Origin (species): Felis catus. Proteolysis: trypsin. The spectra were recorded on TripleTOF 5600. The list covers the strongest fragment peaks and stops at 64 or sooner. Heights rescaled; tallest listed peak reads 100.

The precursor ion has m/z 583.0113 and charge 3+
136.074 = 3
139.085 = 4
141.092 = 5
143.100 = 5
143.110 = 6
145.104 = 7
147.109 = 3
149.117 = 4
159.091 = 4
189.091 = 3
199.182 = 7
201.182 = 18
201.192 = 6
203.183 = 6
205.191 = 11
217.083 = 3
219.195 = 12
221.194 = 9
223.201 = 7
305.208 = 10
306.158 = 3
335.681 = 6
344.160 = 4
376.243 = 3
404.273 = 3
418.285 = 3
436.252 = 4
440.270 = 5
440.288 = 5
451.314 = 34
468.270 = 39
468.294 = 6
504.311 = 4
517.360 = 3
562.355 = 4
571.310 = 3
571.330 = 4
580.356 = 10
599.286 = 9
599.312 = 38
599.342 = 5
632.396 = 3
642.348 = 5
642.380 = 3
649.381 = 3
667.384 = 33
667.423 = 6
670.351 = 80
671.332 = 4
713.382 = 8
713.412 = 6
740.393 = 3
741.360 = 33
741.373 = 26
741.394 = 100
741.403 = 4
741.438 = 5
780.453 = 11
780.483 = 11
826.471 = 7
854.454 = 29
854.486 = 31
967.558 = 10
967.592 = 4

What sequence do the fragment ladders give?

Precursor: m/z 583.0113; charge: 3+; neutral mass: 1746.012 Da.

y ions read from the C-terminal end; the starting point is water plus a proton (19.018):
y1 451.314: +432.296 = K(+304.21)
y2 580.356: +129.042 = E
y3 667.384: +87.028 = S
y4 780.483: +113.099 = L/I
Gap between the last y ion and the whole peptide (MH+): 966.54 = an unassigned stretch

For the b series, read from the N-terminus and start from a proton (1.007):
b1 468.270: +467.263 = Y with the terminal +304.21
b2 599.312: +131.042 = M
b3 670.351: +71.039 = A
b4 741.394: +71.043 = A
b5 854.486: +113.092 = L/I
b6 967.558: +113.072 = L/I

It matches (+304.21)-YMAAIILSEK(+304.21), which is 1746.021 Da by calculation. The ladders do not distinguish L from I.

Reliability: near certain, 99%
Interpreted peaks: 136.074: immonium Y, 217.083: int SE, 440.288: a1, 451.314: y1, 468.270: b1, 562.355: y2-H2O, 571.330: a2, 580.356: y2, 599.312: b2, 642.348: a3, 649.381: y3-H2O, 667.384: y3, 670.351: b3, 741.394: b4, 780.483: y4, 826.471: a5, 854.486: b5, 967.558: b6